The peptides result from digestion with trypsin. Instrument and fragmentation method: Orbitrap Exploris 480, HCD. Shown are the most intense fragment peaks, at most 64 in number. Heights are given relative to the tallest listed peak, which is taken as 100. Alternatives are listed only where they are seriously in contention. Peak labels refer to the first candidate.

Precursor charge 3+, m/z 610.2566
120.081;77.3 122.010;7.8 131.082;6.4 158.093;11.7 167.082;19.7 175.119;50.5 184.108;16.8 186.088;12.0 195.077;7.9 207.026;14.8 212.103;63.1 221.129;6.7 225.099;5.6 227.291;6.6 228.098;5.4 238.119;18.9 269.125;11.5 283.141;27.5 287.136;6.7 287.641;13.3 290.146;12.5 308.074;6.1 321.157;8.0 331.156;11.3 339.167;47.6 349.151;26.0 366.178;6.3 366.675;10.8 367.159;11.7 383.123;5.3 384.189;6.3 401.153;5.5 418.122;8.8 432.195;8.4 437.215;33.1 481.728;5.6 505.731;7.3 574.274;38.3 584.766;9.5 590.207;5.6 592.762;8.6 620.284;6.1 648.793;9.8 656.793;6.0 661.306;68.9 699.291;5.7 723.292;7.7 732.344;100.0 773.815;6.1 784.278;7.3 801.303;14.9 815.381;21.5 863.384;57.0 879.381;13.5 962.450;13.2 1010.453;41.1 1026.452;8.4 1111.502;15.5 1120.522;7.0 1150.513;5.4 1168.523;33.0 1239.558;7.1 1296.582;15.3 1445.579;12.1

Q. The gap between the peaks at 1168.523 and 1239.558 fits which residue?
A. A gap of 71.035 fits alanine (A), residue mass 71.037.

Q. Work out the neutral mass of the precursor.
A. A neutral mass of 1827.748 Da follows from (m/z − 1.00728) × 3.

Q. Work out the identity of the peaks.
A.
y_1	175.119
y_2	290.146
y_3	437.215
y_4	574.274
y_4^2	287.641
y_5	661.306
y_5^2	331.156
y_6	732.344
y_6^2	366.675
y_7	863.384
y_7^2	432.195
y_8	1010.453
y_8^2	505.731
y_9	1111.502
y_10	1168.523
y_10^2	584.766
y_11	1239.558
y_11^2	620.284
y_12	1296.582
y_12^2	648.793
y_13	1445.579
y_13^2	723.292
y_14^2	773.815
b_2	212.103
b_3	283.141
b_4	384.189
b_6	590.207
y_1-17	158.093
y_10-18	1150.513
b_2-17	195.077
b_4-18	366.178
b_4-17	367.159
b_9-18	801.303
a_2	184.108
internal-NA	186.088
internal-C[Methylthio]G	207.026
internal-SH	225.099
internal-NAT-18	269.125
internal-NAT	287.136
internal-TC[Methylthio]G	308.074
immonium F	120.081

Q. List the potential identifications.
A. PNATC[Methylthio]GAGTFMASHFDR
Posterior probability: 99%

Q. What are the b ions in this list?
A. b2, b3, b4 and b6.

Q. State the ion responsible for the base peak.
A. m/z 732.344 is due to y_6, that is, the last 6 residues (ASHFDR), charge 1+.

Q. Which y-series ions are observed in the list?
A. y1, y2, y3, y4, y5, y6, y7, y8, y9, y10, y11, y12, y13 and y14.

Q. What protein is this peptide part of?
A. Ubiquitin-ribosomal protein eS31y fusion protein (RPS27AB, P59232), residues 122 to 138; it is shared, with other genes numbering 1.